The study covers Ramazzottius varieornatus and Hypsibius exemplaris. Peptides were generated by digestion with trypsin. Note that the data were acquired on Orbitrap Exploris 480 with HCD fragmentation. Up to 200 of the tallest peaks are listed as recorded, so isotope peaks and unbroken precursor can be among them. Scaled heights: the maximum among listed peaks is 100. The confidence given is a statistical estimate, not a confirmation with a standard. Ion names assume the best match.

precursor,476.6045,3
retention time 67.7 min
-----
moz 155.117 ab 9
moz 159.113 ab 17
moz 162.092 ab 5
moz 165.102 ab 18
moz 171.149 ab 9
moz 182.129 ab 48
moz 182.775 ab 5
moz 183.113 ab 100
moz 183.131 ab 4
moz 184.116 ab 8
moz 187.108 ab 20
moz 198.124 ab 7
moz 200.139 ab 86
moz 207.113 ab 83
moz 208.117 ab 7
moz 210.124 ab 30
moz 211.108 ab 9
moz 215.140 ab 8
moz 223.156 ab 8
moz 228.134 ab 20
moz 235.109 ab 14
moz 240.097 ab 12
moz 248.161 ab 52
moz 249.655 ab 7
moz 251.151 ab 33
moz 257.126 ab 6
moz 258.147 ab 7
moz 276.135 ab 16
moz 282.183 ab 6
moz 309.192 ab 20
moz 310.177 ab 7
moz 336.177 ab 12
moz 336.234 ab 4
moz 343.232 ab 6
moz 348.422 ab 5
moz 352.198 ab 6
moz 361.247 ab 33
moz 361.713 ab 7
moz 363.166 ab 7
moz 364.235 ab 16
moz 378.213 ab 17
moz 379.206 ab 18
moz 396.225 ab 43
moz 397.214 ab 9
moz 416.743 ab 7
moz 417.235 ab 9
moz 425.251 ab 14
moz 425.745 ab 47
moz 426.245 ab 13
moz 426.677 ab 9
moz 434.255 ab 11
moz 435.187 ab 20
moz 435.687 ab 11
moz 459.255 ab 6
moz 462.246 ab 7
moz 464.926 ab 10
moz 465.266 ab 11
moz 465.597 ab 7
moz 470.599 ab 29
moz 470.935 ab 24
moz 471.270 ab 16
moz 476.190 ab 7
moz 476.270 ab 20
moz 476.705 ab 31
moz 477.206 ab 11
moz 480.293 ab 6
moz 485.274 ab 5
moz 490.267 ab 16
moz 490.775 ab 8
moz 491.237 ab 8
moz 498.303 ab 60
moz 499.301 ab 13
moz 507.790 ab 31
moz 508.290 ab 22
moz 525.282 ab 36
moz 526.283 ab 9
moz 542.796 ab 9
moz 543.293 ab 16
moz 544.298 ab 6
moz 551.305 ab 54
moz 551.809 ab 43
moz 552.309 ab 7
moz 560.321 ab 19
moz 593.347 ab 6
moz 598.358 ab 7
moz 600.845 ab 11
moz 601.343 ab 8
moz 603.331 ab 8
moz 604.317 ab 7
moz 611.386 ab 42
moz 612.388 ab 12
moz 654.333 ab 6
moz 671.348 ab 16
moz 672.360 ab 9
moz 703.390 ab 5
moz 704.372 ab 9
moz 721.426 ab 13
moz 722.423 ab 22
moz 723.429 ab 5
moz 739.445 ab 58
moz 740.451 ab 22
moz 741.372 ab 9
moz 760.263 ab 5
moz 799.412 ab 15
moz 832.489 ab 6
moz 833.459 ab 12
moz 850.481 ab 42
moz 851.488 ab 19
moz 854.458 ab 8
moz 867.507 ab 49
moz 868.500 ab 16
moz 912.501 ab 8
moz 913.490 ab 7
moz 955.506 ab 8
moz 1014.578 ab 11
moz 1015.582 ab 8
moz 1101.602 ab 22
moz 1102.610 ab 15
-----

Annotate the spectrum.
159.113 internal-VS-CO | 187.108 internal-VS | 200.139 a2 | 207.113 internal-SF-CO | 208.117 internal-SF-CO isotope | 210.124 b2-H2O | 211.108 b2-NH3 | 215.140 internal-LT | 223.156 internal-LH-CO | 228.134 b2 | 235.109 internal-SF | 248.161 y2 | 249.655 y4 2+ | 251.151 internal-LH | 257.126 internal-QQ | 276.135 internal-FQ | 309.192 b3-H2O | 310.177 b3-NH3 | 343.232 y3-H2O | 352.198 internal-HLT | 361.247 y3 | 361.713 y6-NH3 2+ | 363.166 internal-SFQ | 364.235 internal-LHL | 379.206 internal-QLH | 396.225 b4-H2O | 425.251 y7-H2O 2+ | 425.745 y7-NH3 2+ | 426.245 y7-NH3 2+ isotope | 434.255 y7 2+ | 470.599 precursor-H2O 3+ | 470.935 precursor-H2O 3+ isotope | 471.270 precursor-H2O 3+ 2nd isotope | 480.293 y4-H2O | 498.303 y4 | 507.790 y8 2+ | 508.290 y8 2+ isotope | 525.282 b9-H2O 2+ | 542.796 y9-NH3 2+ | 543.293 b5-H2O | 544.298 b5-H2O isotope | 551.305 y9 2+ | 551.809 y9 2+ isotope | 552.309 y9 2+ 2nd isotope | 600.845 y10 2+ | 601.343 y10 2+ isotope | 611.386 y5 | 612.388 y5 isotope | 671.348 b6-H2O | 722.423 y6-NH3 | 723.429 y6-NH3 isotope | 739.445 y6 | 740.451 y6 isotope | 799.412 b7-H2O | 850.481 y7-NH3 | 851.488 y7-NH3 isotope | 867.507 y7 | 912.501 b8-H2O | 1014.578 y8 | 1015.582 y8 isotope | 1101.602 y9 | 1102.610 y9 isotope

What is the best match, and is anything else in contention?
QVVSFQQLHLTK
Estimated confidence: secure, 99%
Not ruled out: none close

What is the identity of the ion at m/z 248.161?
m/z 248.161 is y2: the last 2 residues (TK), charge 1+.